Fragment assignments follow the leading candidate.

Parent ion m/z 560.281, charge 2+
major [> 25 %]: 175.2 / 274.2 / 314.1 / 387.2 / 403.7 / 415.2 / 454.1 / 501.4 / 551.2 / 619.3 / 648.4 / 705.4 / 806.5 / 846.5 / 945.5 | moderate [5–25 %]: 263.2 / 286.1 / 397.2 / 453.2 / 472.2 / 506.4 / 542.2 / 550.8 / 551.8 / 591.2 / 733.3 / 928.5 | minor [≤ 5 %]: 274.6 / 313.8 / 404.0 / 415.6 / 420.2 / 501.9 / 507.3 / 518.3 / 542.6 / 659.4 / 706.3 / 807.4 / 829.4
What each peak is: y6 705.4, b4 415.2, y4 501.4, y7 806.5, b9 945.5, b8 846.5, p-H2O++ 551.2, b6 619.3, y2 274.2, y1 175.2, y7++ 403.7, y5 648.4, y3 387.2, b3 314.1, b5-H2O 454.1, b5 472.2, y8++ 453.2, a3 286.1, a6 591.2, b7 733.3, b9-NH3 928.5, b4-H2O 397.2, y6 isotope 706.3, y7 isotope 807.4, b8-NH3 829.4
First choice: C[Pyro-carbamidomethyl]AVTGFNLVR [0.70]; other [0.30]
Neutral mass: 1118.547 Da

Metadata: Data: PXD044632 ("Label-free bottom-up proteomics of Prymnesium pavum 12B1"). Material from Prymnesium parvum was analysed. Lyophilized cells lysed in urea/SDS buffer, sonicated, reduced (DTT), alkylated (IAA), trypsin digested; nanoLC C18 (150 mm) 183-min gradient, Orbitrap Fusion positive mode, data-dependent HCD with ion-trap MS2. Enzymatic digestion was performed using trypsin. The instrument in this experiment was Orbitrap Fusion; ions were fragmented by CID. Fragment masses are of low resolution, good to about 0.5 m/z.